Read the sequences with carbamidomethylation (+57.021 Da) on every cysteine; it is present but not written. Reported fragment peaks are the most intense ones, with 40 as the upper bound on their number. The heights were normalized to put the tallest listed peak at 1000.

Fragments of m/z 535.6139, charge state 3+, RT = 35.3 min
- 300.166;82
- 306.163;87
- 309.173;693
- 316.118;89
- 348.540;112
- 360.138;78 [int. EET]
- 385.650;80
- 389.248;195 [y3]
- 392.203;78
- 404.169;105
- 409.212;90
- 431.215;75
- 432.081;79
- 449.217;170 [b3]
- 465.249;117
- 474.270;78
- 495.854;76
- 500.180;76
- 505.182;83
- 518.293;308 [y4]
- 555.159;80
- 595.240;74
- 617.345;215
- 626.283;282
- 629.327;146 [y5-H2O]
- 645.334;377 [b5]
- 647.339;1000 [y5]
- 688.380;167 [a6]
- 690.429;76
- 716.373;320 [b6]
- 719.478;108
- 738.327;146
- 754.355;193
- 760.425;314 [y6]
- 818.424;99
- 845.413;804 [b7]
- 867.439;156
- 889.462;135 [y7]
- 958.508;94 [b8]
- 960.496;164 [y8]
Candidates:
1) ERYPVAEIEETIR - high
Elemental formula: C70H113N19O24
Precursor mass error: -0.4 ppm
Explained intensity: 55%
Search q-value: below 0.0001
Protein: Metal-dependent hydrolase (CCNA_01406, A0A0H3C6G1)
Residues: 101-113
Neutral mass: 1603.820 Da
Order not shown by the fragments: E1-Y3, P4-V5, T11-R13

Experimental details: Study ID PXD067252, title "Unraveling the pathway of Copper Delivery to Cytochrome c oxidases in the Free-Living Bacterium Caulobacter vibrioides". The biological source of the sample is Caulobacter vibrioides NA1000. enzyme=trypsin. Tandem mass spectra were obtained on timsTOF Pro.